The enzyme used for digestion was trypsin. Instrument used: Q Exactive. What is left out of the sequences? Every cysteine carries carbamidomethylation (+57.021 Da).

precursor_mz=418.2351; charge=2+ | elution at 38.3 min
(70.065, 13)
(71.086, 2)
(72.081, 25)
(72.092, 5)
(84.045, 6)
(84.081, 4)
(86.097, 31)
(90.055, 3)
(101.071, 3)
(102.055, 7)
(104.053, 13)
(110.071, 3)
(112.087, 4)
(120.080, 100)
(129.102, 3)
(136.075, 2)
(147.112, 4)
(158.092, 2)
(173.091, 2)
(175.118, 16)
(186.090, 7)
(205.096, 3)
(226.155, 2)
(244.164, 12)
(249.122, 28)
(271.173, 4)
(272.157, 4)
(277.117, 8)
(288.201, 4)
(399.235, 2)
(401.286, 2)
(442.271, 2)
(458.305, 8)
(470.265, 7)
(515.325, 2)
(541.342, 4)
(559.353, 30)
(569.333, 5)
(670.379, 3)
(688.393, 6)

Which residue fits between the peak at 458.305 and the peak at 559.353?
The two peaks differ by 101.048; this matches threonine (T), residue mass 101.048.

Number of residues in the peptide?
7 residues in total.

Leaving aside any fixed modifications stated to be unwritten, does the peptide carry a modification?
No.

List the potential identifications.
{"FETGLIR": "99%"}

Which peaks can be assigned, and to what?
{"y1 +R": 175.118, "y2 +I": 288.201, "y3 +L": 401.286, "y4 +G": 458.305, "y5 +T": 559.353, "y6 +E": 688.393, "b2 +FE": 277.117, "y1-NH3": 158.092, "y2-NH3": 271.173, "y5-H2O": 541.342, "y6-H2O": 670.379, "a2": 249.122, "int. TGL": 272.157, "imm. E-H2O": 84.045, "imm. L/I": 86.097, "imm. E": 102.055, "imm. R-NH3": 112.087, "imm. F": 120.080}

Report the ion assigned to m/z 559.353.
The peak at m/z 559.353 belongs to y5, i.e. the last 5 residues (TGLIR), charge 1+.

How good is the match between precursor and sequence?
From the calculated m/z, 418.2373, an error of -5.1 ppm follows.

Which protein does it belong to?
Amidophosphoribosyltransferase (purF, A0A0K2GAX0), residues 315 to 321.

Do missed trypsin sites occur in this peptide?
There are none.